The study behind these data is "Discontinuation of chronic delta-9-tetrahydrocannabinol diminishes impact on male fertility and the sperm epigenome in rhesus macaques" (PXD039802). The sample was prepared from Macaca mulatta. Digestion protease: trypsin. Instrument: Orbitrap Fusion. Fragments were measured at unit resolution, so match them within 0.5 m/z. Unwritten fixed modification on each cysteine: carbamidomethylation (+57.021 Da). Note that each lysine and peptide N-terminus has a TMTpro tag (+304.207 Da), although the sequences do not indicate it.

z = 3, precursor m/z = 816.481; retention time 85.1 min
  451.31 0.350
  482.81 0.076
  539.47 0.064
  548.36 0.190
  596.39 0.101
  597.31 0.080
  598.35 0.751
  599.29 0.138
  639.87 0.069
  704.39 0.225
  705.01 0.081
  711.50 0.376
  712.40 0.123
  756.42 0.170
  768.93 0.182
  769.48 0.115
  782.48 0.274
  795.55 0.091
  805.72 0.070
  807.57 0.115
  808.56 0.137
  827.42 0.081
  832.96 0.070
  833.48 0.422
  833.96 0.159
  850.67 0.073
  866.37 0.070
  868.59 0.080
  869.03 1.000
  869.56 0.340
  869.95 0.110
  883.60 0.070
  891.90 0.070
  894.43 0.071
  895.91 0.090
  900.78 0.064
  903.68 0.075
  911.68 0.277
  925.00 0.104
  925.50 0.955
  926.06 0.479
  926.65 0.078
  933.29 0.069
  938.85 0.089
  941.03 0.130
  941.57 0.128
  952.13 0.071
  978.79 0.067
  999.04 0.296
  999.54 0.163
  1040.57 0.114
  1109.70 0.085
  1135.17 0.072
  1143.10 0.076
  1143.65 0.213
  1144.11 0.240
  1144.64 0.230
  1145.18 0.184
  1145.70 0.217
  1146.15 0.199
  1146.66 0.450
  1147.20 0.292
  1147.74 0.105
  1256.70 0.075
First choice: KINLNSEEEALFK
ID confidence: very strong
Modifications: only the fixed ones | Formula: C92[13C]21H186N20[15N]6O32 | Monoisotopic mass: 2446.4253 Da | Share of listed intensity explained: 50% | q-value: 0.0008
Identified fragments:
  451.31 0.350 "y1"
  482.81 0.076 "b3(2+)"
  539.47 0.064 "b4(2+)"
  548.36 0.190 "n/a"
  596.39 0.101 "b5(2+)"
  597.31 0.080 "n/a"
  598.35 0.751 "y2"
  599.29 0.138 "y2 M+1"
  639.87 0.069 "b6(2+)"
  704.39 0.225 "b7(2+)"
  705.01 0.081 "n/a"
  711.50 0.376 "y3"
  712.40 0.123 "y3 M+1"
  756.42 0.170 "n/a"
  768.93 0.182 "b8(2+)"
  769.48 0.115 "n/a"
  782.48 0.274 "y4"
  795.55 0.091 "n/a"
  805.72 0.070 "n/a"
  807.57 0.115 "n/a"
  808.56 0.137 "n/a"
  827.42 0.081 "n/a"
  832.96 0.070 "n/a"
  833.48 0.422 "b9(2+)"
  833.96 0.159 "n/a"
  850.67 0.073 "b2"
  866.37 0.070 "n/a"
  868.59 0.080 "n/a"
  869.03 1.000 "b10(2+)"
  869.56 0.340 "n/a"
  869.95 0.110 "n/a"
  883.60 0.070 "n/a"
  891.90 0.070 "n/a"
  894.43 0.071 "y5-NH3"
  895.91 0.090 "n/a"
  900.78 0.064 "n/a"
  903.68 0.075 "n/a"
  911.68 0.277 "y5"
  925.00 0.104 "n/a"
  925.50 0.955 "b11(2+)"
  926.06 0.479 "n/a"
  926.65 0.078 "n/a"
  933.29 0.069 "n/a"
  938.85 0.089 "n/a"
  941.03 0.130 "n/a"
  941.57 0.128 "n/a"
  952.13 0.071 "n/a"
  978.79 0.067 "n/a"
  999.04 0.296 "b12(2+)"
  999.54 0.163 "n/a"
  1040.57 0.114 "y6"
  1109.70 0.085 "n/a"
  1135.17 0.072 "n/a"
  1143.10 0.076 "n/a"
  1143.65 0.213 "n/a"
  1144.11 0.240 "n/a"
  1144.64 0.230 "n/a"
  1145.18 0.184 "n/a"
  1145.70 0.217 "n/a"
  1146.15 0.199 "n/a"
  1146.66 0.450 "n/a"
  1147.20 0.292 "n/a"
  1147.74 0.105 "n/a"
  1256.70 0.075 "y8"